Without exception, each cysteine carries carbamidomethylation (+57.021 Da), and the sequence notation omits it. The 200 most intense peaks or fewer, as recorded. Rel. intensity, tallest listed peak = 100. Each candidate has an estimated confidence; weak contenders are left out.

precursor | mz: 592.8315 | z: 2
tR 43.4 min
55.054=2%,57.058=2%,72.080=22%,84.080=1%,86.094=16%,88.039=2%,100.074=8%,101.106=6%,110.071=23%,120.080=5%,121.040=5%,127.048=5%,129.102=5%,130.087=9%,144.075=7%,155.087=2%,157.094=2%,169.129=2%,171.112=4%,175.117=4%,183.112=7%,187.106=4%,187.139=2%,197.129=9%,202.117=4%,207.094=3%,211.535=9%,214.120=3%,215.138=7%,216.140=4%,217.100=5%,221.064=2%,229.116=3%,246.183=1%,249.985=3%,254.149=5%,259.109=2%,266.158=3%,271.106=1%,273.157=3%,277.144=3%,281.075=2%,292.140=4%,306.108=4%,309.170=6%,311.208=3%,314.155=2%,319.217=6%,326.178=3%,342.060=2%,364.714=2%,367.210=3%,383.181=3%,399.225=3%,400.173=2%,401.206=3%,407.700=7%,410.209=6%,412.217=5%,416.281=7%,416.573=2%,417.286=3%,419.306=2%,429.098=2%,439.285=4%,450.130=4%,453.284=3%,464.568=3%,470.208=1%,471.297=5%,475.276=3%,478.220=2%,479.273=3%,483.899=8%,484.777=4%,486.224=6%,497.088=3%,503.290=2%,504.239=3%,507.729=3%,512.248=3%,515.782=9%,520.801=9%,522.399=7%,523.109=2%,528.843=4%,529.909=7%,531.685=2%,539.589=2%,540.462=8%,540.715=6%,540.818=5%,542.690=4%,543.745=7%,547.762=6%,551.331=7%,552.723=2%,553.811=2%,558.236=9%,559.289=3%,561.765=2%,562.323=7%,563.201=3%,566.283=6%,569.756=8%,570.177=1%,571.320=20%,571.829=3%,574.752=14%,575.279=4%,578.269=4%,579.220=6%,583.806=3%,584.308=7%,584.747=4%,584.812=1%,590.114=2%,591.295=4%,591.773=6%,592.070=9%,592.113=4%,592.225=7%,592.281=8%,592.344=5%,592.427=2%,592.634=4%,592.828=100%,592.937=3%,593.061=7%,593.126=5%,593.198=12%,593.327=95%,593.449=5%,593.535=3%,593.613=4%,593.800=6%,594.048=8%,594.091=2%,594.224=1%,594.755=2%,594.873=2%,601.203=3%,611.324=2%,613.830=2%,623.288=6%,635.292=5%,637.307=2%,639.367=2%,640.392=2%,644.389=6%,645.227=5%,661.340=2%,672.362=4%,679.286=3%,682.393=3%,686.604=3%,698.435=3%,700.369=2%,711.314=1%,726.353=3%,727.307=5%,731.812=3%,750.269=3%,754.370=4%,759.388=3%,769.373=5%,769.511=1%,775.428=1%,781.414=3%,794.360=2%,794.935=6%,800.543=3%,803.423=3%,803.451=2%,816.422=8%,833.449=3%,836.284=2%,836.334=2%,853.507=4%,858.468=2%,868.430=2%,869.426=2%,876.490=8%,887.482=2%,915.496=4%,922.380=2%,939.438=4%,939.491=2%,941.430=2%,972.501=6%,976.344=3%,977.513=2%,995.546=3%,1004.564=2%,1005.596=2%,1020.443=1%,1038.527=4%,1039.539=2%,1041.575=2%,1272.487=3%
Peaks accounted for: 246.183 [y2 +VK]; 416.281 [y4 +VA]; 266.158 [y5 2+ +D]; 644.389 [y6 +L]; 775.428 [y7 +M]; 410.209 [b3 +HK(+43.01)T]; 868.430 [b7]; 1038.527 [b9 +AV]; 129.102 [y1-H2O]; 130.087 [y1-NH3]; 858.468 [y8-H2O]; 515.782 [y9-NH3 2+]; 292.140 [b2-NH3]; 637.307 [b5-NH3]; 584.308 [prec-NH3 2+]; 72.080 [immonium V]; 84.080 [immonium K-NH3]; 86.094 [immonium L/I]; 88.039 [immonium D]; 101.106 [immonium K]; 110.071 [immonium H]; 417.286 [y4 isotope]; 584.812 [prec-NH3 2+ isotope]; 1039.539 [b9 isotope]
Rank 1: HK(+43.01)TMLDVAVK - possible

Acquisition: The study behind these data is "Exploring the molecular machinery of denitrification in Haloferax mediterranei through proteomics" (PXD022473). This one is from Haloferax mediterranei ATCC 33500. Sample conditions: strain: R-4 (ATCC 33500); material: membrane fraction (detergent micelles); genotype: wild type; treatment: anaerobic with 50 mM nitrate (denitrifying); time: 6 days anaerobic incubation; medium: 20% salt water with 0.5% yeast extract; extract: Triton X-100 solubilised membrane proteins; method: reversed-phase peptide LC, positive ESI QTOF, Auto MS/MS. Enzyme: trypsin. For these spectra the fragmentation method was CID.